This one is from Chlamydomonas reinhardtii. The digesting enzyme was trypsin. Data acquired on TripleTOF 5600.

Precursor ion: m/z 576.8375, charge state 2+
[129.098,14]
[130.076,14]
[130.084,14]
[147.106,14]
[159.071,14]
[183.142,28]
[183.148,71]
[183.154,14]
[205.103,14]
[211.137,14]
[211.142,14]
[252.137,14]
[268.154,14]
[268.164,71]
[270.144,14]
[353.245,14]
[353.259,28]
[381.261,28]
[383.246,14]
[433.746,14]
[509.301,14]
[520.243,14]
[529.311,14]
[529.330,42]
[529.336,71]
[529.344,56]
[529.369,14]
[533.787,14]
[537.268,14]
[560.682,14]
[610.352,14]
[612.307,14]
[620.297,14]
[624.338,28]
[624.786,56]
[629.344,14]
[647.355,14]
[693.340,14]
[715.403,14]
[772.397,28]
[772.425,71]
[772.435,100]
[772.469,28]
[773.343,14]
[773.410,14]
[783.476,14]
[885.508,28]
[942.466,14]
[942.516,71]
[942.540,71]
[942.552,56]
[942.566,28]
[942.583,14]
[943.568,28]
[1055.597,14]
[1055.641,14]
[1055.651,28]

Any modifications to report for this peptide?
The answer is no.

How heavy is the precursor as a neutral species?
Using (m/z − 1.00728) × 2, the mass is 1151.660 Da.

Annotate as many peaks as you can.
{"529.336": "y5", "715.403": "y7", "772.425": "y8", "885.508": "y9", "942.516": "y10", "1055.597": "y11", "211.142": "b2", "268.164": "b3", "509.301": "b6", "624.338": "b7", "130.084": "y1-NH3", "183.148": "a2", "270.144": "int. PTA"}

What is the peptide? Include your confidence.
1. PLGLGADPTALK, probability 99%

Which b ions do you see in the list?
b2, b3, b6 and b7.

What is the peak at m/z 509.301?
m/z: 509.301 | Ion: b6 | Description: the first 6 residues (PLGLGA), charge 1+

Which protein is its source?
Chlorophyll a-b binding protein, chloroplastic (LhcI-3, Q75VY8), residues 57 to 68.

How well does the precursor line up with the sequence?
That is an error of +4.7 ppm, since the calculated m/z is 576.8348.